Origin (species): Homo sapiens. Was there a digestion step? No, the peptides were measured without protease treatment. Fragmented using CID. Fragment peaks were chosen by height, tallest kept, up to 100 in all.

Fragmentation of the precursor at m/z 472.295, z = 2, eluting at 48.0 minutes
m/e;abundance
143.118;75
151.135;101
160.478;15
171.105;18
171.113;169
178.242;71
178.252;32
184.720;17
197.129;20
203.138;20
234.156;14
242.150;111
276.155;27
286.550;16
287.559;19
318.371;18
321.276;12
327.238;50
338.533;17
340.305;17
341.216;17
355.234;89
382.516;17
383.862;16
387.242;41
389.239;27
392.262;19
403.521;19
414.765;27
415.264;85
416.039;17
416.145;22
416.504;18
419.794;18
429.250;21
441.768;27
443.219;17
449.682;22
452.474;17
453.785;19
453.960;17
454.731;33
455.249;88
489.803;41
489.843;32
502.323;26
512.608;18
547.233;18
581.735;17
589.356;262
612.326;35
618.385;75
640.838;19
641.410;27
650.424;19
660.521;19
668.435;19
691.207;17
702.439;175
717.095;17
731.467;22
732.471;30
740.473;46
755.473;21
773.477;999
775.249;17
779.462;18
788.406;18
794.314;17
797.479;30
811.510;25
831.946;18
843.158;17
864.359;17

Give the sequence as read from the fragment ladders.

Neutral precursor mass: 942.575 Da, from m/z 472.295 at charge 2+.

With water plus a proton (19.018) as the starting point, the y ladder from the C-terminus reads:
y2 276.155: +257.137 = a mass that would fit E + K, or R + T
y3 389.239: +113.084 = L/I
y4 502.323: +113.084 = L/I
y5 589.356: +87.033 = S
y6 702.439: +113.083 = L/I
y7 773.477: +71.038 = A
From the final y ion to the whole peptide (MH+): 170.11 = a mass that would fit A + V, or G + L/I

Take a proton (1.007) as the start and read the b series from the N-terminus:
b2 171.113: +170.106 = a mass that would fit A + V, or G + L/I
b3 242.150: +71.037 = A
b4 355.234: +113.084 = L/I
b? 668.435: +313.201 = a gap that this step does not resolve
b? 797.479: +129.044 = E
From: last b ion; to: whole peptide (MH+ - H2O); difference: 128.09 = K

These singly charged ions give only part of the sequence: [gap 170.106]ALSLLEK. Leu and Ile weigh the same, so both are written L.

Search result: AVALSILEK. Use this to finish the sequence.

The gap of 170.106 is AV, calculated 170.106.
Peptide mass: 942.575 Da (calculated).

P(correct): 0.99
Assigned peaks: 143.118 a2+, 171.113 b2+, 242.150 b3+, 276.155 y2+, 327.238 a4+, 355.234 b4+, 387.242 y7++, 389.239 y3+, 502.323 y4+, 589.356 y5+, 650.424 b7-H2O+, 668.435 b7+, 702.439 y6+, 755.473 y7-H2O+, 773.477 y7+, 779.462 b8-H2O+, 797.479 b8+